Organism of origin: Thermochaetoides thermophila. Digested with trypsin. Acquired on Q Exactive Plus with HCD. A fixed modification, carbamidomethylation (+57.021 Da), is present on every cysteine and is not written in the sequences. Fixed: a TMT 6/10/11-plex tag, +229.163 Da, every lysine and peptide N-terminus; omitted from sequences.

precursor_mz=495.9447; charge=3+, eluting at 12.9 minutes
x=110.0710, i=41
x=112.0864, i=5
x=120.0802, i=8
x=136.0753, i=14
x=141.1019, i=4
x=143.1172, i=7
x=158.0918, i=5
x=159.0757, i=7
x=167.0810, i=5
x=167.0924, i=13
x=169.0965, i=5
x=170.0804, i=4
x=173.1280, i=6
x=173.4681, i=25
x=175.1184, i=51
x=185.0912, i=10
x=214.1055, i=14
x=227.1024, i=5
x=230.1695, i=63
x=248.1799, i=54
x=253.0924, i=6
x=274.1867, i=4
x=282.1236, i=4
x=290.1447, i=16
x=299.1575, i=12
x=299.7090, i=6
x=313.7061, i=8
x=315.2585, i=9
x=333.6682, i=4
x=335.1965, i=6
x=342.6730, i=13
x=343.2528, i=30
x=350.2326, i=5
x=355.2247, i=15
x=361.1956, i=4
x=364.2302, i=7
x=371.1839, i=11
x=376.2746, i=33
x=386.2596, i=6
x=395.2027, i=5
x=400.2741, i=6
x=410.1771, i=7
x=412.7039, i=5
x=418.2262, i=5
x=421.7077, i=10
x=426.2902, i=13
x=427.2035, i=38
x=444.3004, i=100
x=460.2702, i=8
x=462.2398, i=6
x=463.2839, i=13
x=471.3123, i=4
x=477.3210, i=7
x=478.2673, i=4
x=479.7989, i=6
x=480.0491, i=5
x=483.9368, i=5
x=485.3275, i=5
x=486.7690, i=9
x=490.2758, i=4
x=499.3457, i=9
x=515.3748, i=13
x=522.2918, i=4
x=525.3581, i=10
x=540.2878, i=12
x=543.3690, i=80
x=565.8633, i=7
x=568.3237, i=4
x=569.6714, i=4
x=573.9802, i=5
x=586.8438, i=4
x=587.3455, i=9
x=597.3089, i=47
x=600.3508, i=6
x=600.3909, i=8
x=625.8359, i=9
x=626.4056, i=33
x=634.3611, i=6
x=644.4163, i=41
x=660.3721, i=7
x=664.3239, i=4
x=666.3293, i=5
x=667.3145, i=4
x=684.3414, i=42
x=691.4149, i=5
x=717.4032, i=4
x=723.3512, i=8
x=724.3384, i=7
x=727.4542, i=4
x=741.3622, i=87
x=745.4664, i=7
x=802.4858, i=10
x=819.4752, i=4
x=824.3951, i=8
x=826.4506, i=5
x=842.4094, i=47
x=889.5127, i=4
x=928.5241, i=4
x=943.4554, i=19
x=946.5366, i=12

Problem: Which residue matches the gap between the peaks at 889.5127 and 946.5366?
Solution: It works out to 57.0239, which fits glycine (G) (residue mass 57.0215).

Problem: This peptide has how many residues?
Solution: Peptide length = 12 residues.

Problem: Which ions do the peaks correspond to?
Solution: {"175.1184": "y1 +R", "290.1447": "y2 +D", "427.2035": "y3 +H", "214.1055": "y3²⁺", "540.2878": "y4 +L", "597.3089": "y5 +G", "299.1575": "y5²⁺", "684.3414": "y6 +S", "342.6730": "y6²⁺", "741.3622": "y7 +G", "371.1839": "y7²⁺", "842.4094": "y8 +T", "421.7077": "y8²⁺", "943.4554": "y9 +T", "343.2528": "b1 +I", "444.3004": "b2 +T", "543.3690": "b3 +V", "644.4163": "b4 +T", "745.4664": "b5 +T", "802.4858": "b6 +G", "889.5127": "b7 +S", "946.5366": "b8 +G", "158.0918": "y1-NH3", "410.1771": "y3-NH3", "666.3293": "y6-H2O", "667.3145": "y6-NH3", "333.6682": "y6-H2O²⁺", "723.3512": "y7-H2O", "724.3384": "y7-NH3", "824.3951": "y8-H2O", "412.7039": "y8-H2O²⁺", "426.2902": "b2-H2O", "525.3581": "b3-H2O", "626.4056": "b4-H2O", "727.4542": "b5-H2O", "928.5241": "b8-H2O", "315.2585": "a1", "515.3748": "a3", "159.0757": "int(TG)", "253.0924": "int(HD)", "395.2027": "int(SGLH)", "110.0710": "immonium H", "112.0864": "immonium R-NH3", "230.1695": "tag ion"}

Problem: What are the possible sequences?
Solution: ITVTTGSGLHDR - 99%

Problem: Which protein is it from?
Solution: D-isomer specific 2-hydroxyacid dehydrogenase NAD-binding domain-containing protein (CTHT_0064520, G0SEP8, Chaetomium thermophilum), residues 87 to 98.

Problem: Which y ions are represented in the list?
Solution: y1, y2, y3, y4, y5, y6, y7, y8 and y9.

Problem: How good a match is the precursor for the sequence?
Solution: The error is -1.8 ppm, given a calculated m/z of 495.9456.